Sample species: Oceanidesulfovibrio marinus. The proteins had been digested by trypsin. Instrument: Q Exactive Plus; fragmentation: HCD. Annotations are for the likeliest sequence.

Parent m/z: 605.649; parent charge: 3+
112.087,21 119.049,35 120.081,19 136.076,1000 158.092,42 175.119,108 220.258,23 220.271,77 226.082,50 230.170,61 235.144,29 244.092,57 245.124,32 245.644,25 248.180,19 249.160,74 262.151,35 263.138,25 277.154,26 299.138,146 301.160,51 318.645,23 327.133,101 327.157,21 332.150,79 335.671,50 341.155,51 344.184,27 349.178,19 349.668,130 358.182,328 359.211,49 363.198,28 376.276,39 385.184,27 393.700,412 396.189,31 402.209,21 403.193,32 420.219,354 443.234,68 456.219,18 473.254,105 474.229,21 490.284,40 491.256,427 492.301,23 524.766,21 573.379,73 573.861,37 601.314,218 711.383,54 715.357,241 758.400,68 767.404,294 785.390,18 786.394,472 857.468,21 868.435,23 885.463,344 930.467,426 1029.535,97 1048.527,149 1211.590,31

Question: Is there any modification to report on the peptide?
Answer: Yes, as follows: a TMT 6/10/11-plex tag on the N-terminus.

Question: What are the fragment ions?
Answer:
| m/z | ion |
|---|---|
| 175.119 | y1 |
| 262.151 | y2 |
| 363.198 | y3 |
| 420.219 | y4 |
| 491.256 | y5 |
| 767.404 | y7 |
| 930.467 | y8 |
| 1029.535 | y9 |
| 359.211 | b1 |
| 473.254 | b2 |
| 601.314 | b3 |
| 715.357 | b4 |
| 786.394 | b5 |
| 885.463 | b6 |
| 1048.527 | b7 |
| 1211.590 | b8 |
| 158.092 | y1-NH3 |
| 245.124 | y2-NH3 |
| 402.209 | y4-H2O |
| 403.193 | y4-NH3 |
| 474.229 | y5-NH3 |
| 868.435 | b6-NH3 |
| 758.400 | a5 |
| 857.468 | a6 |
| 235.144 | VY-CO internal |
| 249.160 | YI-CO internal |
| 263.138 | VY internal |
| 277.154 | YI internal |
| 299.138 | YY-CO internal |
| 327.133 | YY internal |
| 112.087 | imm(R-NH3) |
| 136.076 | imm(Y) |
| 230.170 | cleaved tag |

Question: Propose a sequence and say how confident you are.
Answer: [TMT6plex]-ENQNAVYYIAGTSR
Confidence: almost certain